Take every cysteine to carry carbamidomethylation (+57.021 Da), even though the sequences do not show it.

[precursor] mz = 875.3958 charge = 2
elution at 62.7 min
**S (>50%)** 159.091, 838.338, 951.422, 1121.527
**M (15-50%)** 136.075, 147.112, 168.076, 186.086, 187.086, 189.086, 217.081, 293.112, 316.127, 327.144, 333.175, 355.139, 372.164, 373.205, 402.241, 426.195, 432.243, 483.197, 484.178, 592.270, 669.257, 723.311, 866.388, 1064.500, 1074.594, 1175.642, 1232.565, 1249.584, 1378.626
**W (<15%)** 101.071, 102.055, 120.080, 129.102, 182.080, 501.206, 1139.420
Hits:
* QGWEQGLLDMCVGEK (confidence 0.99)
Mods: only the fixed ones | Matched intensity: 76% | Bonds covered: 12 of 14 | Cleavage: one end was not made by the enzyme | Order taken from the database: Q1-G2, G13-E14
Peak annotations: 1121.527: y10, 951.422: y8, 159.091: imm(W), 838.338: y7, 866.388: precursor-H2O++, 333.175: y3, 723.311: y6, 355.139: b3-NH3, 669.257: b6-NH3, 1232.565: y11-NH3, 592.270: y5, 372.164: b3, 1378.626: y12, 1249.584: y11, 147.112: y1, 483.197: b4-H2O, 1064.500: y9, 186.086: b2, 484.178: b4-NH3, 432.243: y4, 168.076: b2-H2O, 316.127: WE internal, 129.102: y1-H2O, 501.206: b4, 101.071: a1, 102.055: imm(E)

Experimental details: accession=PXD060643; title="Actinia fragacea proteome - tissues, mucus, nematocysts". Derived from Actinia fragacea. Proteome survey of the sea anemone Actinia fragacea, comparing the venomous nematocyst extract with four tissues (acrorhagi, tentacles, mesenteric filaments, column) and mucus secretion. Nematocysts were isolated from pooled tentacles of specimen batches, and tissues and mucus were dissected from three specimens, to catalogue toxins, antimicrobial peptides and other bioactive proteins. The sample: extract: SDT buffer protein extract, trypsin digest. Peptides were produced with trypsin as the protease. Run on Q Exactive HF, fragmented with HCD.